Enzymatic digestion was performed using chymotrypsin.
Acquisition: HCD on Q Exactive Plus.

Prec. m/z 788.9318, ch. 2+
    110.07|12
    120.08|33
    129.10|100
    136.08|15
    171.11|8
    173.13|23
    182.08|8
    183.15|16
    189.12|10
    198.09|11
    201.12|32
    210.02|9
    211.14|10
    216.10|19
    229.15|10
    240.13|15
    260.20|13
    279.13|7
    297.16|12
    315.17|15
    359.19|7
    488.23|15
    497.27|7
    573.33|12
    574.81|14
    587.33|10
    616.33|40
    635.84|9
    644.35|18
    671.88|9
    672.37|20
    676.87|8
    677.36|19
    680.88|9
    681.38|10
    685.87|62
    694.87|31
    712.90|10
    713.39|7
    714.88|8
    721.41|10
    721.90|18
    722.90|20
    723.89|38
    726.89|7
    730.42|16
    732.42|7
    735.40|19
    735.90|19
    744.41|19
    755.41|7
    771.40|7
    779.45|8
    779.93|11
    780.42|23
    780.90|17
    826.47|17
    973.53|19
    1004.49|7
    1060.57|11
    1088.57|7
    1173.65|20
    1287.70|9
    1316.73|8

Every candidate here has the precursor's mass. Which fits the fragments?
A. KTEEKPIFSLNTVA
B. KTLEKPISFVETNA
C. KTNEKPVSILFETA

A, i.e. KTEEKPIFSLNTVA.

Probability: 99%
Peak annotations: 189.12 y(2) | 359.19 b(3) | 488.23 b(4) | 616.33 b(5) | 713.39 b(6) | 826.47 b(7) | 973.53 b(8) | 1060.57 b(9) | 1173.65 b(10) | 587.33 b(10)^2+ | 1287.70 b(11) | 644.35 b(11)^2+ | 694.87 b(12)^2+ | 744.41 b(13)^2+ | 171.11 y(2)-H2O | 635.84 b(11)-NH3^2+ | 685.87 b(12)-H2O^2+ | 735.40 b(13)-H2O^2+ | 735.90 b(13)-NH3^2+ | 779.93 parent-H2O^2+ | 780.42 parent-NH3^2+ | 297.16 internal SLN-H2O | 315.17 internal SLN | 120.08 Imm-F